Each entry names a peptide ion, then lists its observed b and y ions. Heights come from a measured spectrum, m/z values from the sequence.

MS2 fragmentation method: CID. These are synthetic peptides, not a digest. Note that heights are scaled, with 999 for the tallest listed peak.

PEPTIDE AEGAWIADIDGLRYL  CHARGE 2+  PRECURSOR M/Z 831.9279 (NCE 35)
258.11=40 <b3>
295.17=100 <y2>
329.15=50 <b4>
451.27=310 <y3>
515.22=160 <b5>
564.35=50 <y4>
621.37=290 <y5>
628.31=290 <b6>
667.86=50 <y11(2+)>
684.85=649 <b13(2+)>
699.35=130 <b7>
731.89=20 <y13(2+)>
736.40=370 <y6>
766.38=629 <b14(2+)>
796.41=50 <y14(2+)>
814.37=100 <b8>
849.48=210 <y7>
927.46=170 <b9>
964.51=509 <y8>
1035.55=999 <y9>
1042.48=140 <b10>
1099.51=40 <b11>
1148.63=470 <y10>
1212.59=200 <b12>
1334.71=230 <y11>
1368.69=290 <b13>
1462.77=30 <y13>

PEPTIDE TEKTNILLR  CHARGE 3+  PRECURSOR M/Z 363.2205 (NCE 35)
175.12=40 <y1>
201.15=90 <y3(2+)>
231.10=100 <b2>
257.69=50 <y4(2+)>
288.20=639 <y2>
314.71=10 <y5(2+)>
344.19=300 <b6(2+)>
401.29=999 <y3>
429.28=589 <y7(2+)>
457.27=20 <b8(2+)>
493.80=220 <y8(2+)>
514.37=60 <y4>
574.28=160 <b5>
687.37=150 <b6>
729.46=10 <y6>

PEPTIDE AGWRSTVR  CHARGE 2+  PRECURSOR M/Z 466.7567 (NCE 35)
175.12=659 <y1>
274.19=70 <y2>
309.69=60 <y5(2+)>
315.15=50 <b3>
330.17=50 <b6(2+)>
375.24=100 <y3>
379.70=20 <b7(2+)>
402.73=130 <y6(2+)>
431.24=50 <y7(2+)>
462.27=380 <y4>
471.25=60 <b4>
558.28=70 <b5>
618.37=10 <y5>
659.33=190 <b6>
758.39=999 <b7>

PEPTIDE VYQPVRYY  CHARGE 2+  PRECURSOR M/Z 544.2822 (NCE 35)
182.08=30 <y1>
263.14=200 <b2>
300.66=50 <y4(2+)>
345.14=60 <y2>
391.20=450 <b3>
413.22=310 <y6(2+)>
453.75=40 <b7(2+)>
488.25=20 <b4>
494.75=110 <y7(2+)>
501.25=140 <y3>
587.32=50 <b5>
600.31=30 <y4>
697.37=999 <y5>
743.42=60 <b6>
825.43=250 <y6>
906.48=40 <b7>

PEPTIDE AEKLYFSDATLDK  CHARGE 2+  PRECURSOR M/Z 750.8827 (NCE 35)
262.14=30 <y2>
329.18=70 <b3>
375.22=40 <y3>
442.27=340 <b4>
476.27=50 <y4>
547.31=240 <y5>
605.33=200 <b5>
650.84=609 <y11(2+)>
662.34=60 <y6>
715.36=60 <y12(2+)>
839.43=50 <b7>
896.44=539 <y8>
954.46=140 <b8>
1025.49=30 <b9>
1059.50=999 <y9>
1126.54=30 <b10>
1172.58=490 <y10>
1239.63=50 <b11>
1300.68=30 <y11>
1354.65=100 <b12>

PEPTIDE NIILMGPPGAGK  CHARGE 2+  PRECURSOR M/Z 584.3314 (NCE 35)
204.13=45 <y2>
228.13=261 <b2>
275.17=23 <y3>
332.19=23 <y4>
341.22=579 <b3>
357.68=23 <y8(2+)>
429.25=136 <y5>
454.30=590 <b4>
470.77=136 <y10(2+)>
526.30=999 <y6>
527.31=272 <y11(2+)>
642.36=647 <b6>
714.36=738 <y8>
739.42=23 <b7>
827.44=806 <y9>
836.47=23 <b8>
940.53=863 <y10>
964.53=148 <b10>
1021.55=68 <b11>

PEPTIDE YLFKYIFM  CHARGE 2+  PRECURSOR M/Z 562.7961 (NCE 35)
276.66=20 <b4(2+)>
277.15=260 <b2>
297.13=260 <y2>
410.21=10 <y3>
414.74=10 <b6(2+)>
424.22=70 <b3>
481.26=20 <y7(2+)>
488.27=170 <b7(2+)>
552.32=40 <b4>
573.27=20 <y4>
701.37=120 <y5>
715.38=30 <b5>
828.47=460 <b6>
848.44=999 <y6>
961.52=20 <y7>
975.53=539 <b7>

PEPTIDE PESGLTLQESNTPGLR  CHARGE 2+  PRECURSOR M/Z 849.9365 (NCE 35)
288.20=33 <y2>
314.13=109 <b3>
345.22=33 <y3>
371.16=22 <b4>
437.22=11 <y8(2+)>
442.28=934 <y4>
484.24=163 <b5>
501.25=22 <y9(2+)>
543.32=282 <y5>
557.80=22 <y10(2+)>
585.29=119 <b6>
608.32=11 <y11(2+)>
657.37=217 <y6>
664.86=22 <y12(2+)>
693.37=33 <y13(2+)>
698.37=185 <b7>
736.89=119 <y14(2+)>
744.40=673 <y7>
801.41=54 <y15(2+)>
826.43=239 <b8>
873.44=662 <y8>
955.47=228 <b9>
1001.50=999 <y9>
1042.51=65 <b10>
1114.59=640 <y10>
1156.55=130 <b11>
1215.63=815 <y11>
1257.60=337 <b12>
1328.72=87 <y12>
1385.74=119 <y13>
1411.67=22 <b14>
1472.77=195 <y14>
1524.75=54 <b15>
1601.81=11 <y15>

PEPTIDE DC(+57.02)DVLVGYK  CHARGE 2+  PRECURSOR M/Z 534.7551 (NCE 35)
276.06=270 <b2>
310.18=40 <y2>
367.20=529 <y3>
391.09=200 <b3>
466.27=250 <y4>
477.24=100 <y8(2+)>
490.16=180 <b4>
579.35=410 <y5>
603.24=160 <b5>
678.42=240 <y6>
702.31=280 <b6>
759.33=30 <b7>
793.45=999 <y7>
922.40=90 <b8>

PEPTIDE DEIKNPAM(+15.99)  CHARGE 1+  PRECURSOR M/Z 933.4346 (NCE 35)
334.14=110 <y3>
358.16=130 <b3>
448.19=280 <y4>
486.26=120 <b4>
576.28=150 <y5>
600.30=999 <b5>
689.37=250 <y6>
697.35=40 <b6>
768.39=260 <b7>
818.41=80 <y7>